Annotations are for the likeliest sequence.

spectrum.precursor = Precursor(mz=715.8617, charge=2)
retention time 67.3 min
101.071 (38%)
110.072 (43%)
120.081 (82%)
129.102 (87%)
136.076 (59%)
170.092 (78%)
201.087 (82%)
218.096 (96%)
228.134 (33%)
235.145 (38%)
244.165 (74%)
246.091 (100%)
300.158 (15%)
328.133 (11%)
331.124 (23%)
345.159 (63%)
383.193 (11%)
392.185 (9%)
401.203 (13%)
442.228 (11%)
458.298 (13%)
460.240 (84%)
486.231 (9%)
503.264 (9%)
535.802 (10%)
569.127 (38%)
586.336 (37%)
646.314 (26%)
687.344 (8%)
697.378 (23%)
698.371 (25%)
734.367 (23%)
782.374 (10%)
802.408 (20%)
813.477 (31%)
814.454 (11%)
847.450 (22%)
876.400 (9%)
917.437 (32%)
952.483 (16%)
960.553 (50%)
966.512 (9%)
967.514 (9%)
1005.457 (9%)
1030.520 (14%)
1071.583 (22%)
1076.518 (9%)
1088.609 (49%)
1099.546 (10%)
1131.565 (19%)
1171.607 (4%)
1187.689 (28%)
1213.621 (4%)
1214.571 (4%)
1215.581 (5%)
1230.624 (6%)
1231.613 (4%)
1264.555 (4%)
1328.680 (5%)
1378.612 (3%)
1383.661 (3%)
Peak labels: y1-H2O at 129.102 | b2 at 201.087 | b3 at 300.158 | b4-H2O at 383.193 | b4 at 401.203 | y4-H2O at 442.228 | y4 at 460.240 | y5 at 646.314 | y7 at 802.408 | y8 at 917.437 | y9 at 1030.520 | y10 at 1131.565 | y11 at 1230.624
Ranked matches:
- AEVTLDGVWPTDK [99%]
Explained intensity: 25%; Bond coverage: 7 of 12; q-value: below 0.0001; Protein: Nuclear pore complex protein Nup98-Nup96 (Nup98, Q6PFD9); Organism: Mus musculus; Neutral mass: 1429.709 Da

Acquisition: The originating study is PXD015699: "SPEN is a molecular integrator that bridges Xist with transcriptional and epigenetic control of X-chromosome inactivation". The sample was obtained from Mus musculus. Sample conditions: material: nuclear extract; extract: GFP-trap immunoprecipitate. Peptides were produced with trypsin as the protease. Fragmentation by HCD; spectra measured on Q Exactive HF-X.